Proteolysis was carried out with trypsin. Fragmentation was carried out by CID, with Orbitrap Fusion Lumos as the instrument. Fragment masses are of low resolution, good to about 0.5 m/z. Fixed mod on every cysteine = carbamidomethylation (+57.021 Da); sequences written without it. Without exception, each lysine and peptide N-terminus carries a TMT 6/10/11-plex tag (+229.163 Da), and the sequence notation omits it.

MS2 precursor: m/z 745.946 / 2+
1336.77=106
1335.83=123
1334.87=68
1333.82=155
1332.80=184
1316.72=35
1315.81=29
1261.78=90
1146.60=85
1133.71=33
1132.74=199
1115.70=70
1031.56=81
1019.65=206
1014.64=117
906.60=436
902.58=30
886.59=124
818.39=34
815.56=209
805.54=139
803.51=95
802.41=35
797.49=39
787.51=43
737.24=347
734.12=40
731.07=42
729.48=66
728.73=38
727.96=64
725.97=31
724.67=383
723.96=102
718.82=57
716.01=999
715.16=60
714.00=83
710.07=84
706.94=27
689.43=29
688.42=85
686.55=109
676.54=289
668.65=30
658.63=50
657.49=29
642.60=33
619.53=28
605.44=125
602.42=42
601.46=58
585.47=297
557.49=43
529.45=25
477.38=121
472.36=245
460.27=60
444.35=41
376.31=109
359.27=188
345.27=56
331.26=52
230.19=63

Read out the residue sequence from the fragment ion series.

A precursor at m/z 745.946 with charge 2+ means a neutral mass of 1489.877 Da.

y series, read from the C-terminus, beginning at water plus a proton (19.018):
y1 376.31: +357.29 = K(+229.16)
y2 477.38: +101.07 = T
y3 605.44: +128.06 = Q
y4 676.54: +71.10 = A
y5 805.54: +129.00 = E
y6 906.60: +101.06 = T
y7 1019.65: +113.05 = L/I
y8 1132.74: +113.09 = L/I
From the last y ion up to MH+: 358.14 = E with the terminal +229.16

The b ladder begins at 1.007 (a proton) and is read from the N-terminus:
b1 359.27: +358.26 = E with the terminal +229.16
b2 472.36: +113.09 = L/I
b3 585.47: +113.11 = L/I
b4 686.55: +101.08 = T
b5 815.56: +129.01 = E
b6 886.59: +71.03 = A
b7 1014.64: +128.05 = Q
Spacing between the final b ion and MH+ minus water: 458.23 = possibly K(+229.16) + T

Matched peptide: ELITEAQTK. Calculated mass: 1489.876 Da. These steps cannot tell L from I.

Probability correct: 0.99
Explained peaks:
331.26 → a1
359.27 → b1
376.31 → y1
444.35 → a2
460.27 → y2-17
472.36 → b2
477.38 → y2
557.49 → a3
585.47 → b3
605.44 → y3
676.54 → y4
686.55 → b4
737.24 → prec-18^2
797.49 → b5-18
805.54 → y5
815.56 → b5
886.59 → b6
906.60 → y6
1014.64 → b7
1019.65 → y7
1132.74 → y8
1133.71 → y8 iso1